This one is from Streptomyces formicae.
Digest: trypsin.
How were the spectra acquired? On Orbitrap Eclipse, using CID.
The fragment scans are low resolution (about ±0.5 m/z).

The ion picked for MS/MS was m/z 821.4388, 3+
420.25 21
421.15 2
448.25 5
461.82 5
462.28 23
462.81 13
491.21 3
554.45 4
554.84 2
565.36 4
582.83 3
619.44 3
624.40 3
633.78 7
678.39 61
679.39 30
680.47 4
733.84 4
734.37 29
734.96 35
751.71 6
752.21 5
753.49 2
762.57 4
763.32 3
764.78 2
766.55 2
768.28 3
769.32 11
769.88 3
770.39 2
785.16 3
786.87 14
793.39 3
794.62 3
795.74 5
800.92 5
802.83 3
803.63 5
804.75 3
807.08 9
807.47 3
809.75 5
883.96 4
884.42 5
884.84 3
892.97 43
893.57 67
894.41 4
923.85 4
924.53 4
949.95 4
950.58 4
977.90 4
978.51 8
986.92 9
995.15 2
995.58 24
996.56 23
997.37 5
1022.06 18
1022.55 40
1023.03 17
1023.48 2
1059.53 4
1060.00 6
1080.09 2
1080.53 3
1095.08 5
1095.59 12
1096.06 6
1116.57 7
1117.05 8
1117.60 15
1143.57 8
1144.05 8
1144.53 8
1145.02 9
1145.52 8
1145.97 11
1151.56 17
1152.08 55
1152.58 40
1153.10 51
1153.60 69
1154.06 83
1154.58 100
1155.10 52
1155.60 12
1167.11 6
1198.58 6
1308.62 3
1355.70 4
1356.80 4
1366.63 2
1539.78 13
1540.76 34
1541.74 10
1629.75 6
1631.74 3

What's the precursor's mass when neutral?
2461.295 Da, obtained as 3 × (m/z − 1.00728).

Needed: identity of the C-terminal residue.
Arginine, written R.

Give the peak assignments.
565.36  y5
678.39  y6 +L
793.39  y7 +D
995.58  y9 +TT
1355.70  y13
1539.78  y15 +PS
986.92  y16(2+) +K(+304.21)
1022.06  y17(2+) +A
420.25  b1 +(+304.21)-D
462.28  b3(2+) +AK(+304.21)
734.37  b9(2+)
785.16  b10(2+) +T
892.97  b12(2+) +TD
1059.53  b15(2+) +LGY
1095.08  b16(2+) +A
1145.02  b17(2+) +V
978.51  b14(2+) or y9-NH3
421.15  b1+i
679.39  y6+i

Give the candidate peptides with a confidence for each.
#1 (+304.21)-DAK(+304.21)PSGTSDTTDLGYAVR (0.99)

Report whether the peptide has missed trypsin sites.
Count: 0.

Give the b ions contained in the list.
b1, b3, b9, b10, b12, b15, b16 and b17.

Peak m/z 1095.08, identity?
The ion b16(2+) accounts for m/z 1095.08: the first 16 residues (DAKPSGTSDTTDLGYA), charge 2+.

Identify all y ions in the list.
y5, y6, y7, y9, y13, y15, y16 and y17.